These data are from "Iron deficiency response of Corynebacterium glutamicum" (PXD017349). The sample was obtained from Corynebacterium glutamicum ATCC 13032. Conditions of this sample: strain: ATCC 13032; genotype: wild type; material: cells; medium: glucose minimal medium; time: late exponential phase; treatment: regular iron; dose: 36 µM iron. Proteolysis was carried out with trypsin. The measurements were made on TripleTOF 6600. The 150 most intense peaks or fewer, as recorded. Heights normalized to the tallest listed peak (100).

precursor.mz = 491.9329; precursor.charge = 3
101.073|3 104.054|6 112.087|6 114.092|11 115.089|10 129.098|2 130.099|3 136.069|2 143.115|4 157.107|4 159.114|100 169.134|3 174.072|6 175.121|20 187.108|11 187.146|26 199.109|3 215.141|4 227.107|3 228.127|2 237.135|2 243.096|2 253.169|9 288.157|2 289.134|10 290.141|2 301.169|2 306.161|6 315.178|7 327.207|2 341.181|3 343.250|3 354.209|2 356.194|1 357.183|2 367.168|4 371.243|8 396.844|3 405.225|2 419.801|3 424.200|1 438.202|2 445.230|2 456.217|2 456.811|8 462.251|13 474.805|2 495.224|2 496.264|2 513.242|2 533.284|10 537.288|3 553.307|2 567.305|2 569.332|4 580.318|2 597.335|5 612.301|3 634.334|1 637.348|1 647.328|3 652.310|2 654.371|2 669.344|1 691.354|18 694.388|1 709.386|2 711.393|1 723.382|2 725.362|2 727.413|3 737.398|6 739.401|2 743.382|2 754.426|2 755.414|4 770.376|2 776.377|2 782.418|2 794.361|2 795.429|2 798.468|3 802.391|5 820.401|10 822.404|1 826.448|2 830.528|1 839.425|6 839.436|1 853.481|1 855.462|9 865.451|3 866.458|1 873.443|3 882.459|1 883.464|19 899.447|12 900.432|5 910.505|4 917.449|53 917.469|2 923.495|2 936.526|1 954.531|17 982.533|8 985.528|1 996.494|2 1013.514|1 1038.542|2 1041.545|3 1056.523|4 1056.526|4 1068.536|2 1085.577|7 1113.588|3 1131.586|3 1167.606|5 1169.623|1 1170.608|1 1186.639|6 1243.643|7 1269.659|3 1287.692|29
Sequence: SVTLRPEGTAGVMR - 99%
Elemental formula: C61H108N20O20S | Error: -0.1 ppm | Source protein: Histidine--tRNA ligase (hisS, Q8NQ07) | Taxon: Corynebacterium glutamicum | Measured neutral mass: 1472.777 Da | Residues whose order the peaks leave open: S1-V2
Fragment matches: 104.054 [imm(M)]; 112.087 [imm(R-NH3)]; 159.114 [a2]; 175.121 [y1]; 187.108 [b2]; 187.146 [int. TL-CO]; 215.141 [int. TL]; 288.157 [b3]; 289.134 [y2-NH3]; 306.161 [y2]; 371.243 [int. TLR]; 405.225 [y3]; 445.230 [y4-NH3]; 462.251 [y4]; 533.284 [y5]; 537.288 [y10++]; 634.334 [y6]; 691.354 [y7]; 737.398 [prec++]; 802.391 [y8-H2O]; 820.401 [y8]; 899.447 [y9-H2O]; 900.432 [y9-NH3]; 917.449 [y9]; 923.495 [b9-H2O]; 1056.526 [y10-NH3]; 1169.623 [y11-NH3]; 1186.639 [y11]; 1269.659 [y12-H2O]; 1287.692 [y12]